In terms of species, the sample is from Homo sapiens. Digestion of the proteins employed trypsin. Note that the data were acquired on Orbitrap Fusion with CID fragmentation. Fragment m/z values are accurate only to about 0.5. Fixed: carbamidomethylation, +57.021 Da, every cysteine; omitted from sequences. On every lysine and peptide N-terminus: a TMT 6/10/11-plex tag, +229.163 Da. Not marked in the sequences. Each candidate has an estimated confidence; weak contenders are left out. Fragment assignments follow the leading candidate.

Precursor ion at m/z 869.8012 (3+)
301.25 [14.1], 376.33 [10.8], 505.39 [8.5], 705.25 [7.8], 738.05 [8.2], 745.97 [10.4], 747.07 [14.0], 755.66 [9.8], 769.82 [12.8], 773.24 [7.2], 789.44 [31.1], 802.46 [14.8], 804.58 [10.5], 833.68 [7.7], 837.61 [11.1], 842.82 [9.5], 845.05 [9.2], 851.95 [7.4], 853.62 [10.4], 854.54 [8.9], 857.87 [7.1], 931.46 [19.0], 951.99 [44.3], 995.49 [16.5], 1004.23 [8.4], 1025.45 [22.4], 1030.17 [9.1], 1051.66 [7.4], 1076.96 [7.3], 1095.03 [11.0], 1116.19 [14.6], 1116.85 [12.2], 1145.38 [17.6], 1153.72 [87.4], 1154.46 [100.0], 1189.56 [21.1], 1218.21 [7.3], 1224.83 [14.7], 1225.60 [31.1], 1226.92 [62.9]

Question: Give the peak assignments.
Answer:
376.33 → y1
505.39 → y2
745.97 → y8^2
789.44 → y9^2
951.99 → y12^2
1025.45 → y13^2
1154.46 → y15^2
769.82 → y15^3
301.25 → b1
705.25 → b4
738.05 → b9^2
931.46 → b12^2
995.49 → b13^2
1116.85 → b15^2
845.05 → y10-H2O^2
1145.38 → y15-H2O^2
857.87 → b11-H2O^2
802.46 → b5 or b10^2

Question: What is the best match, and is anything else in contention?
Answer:
#1 APCFPVESKEEEQIEK - secure, 99%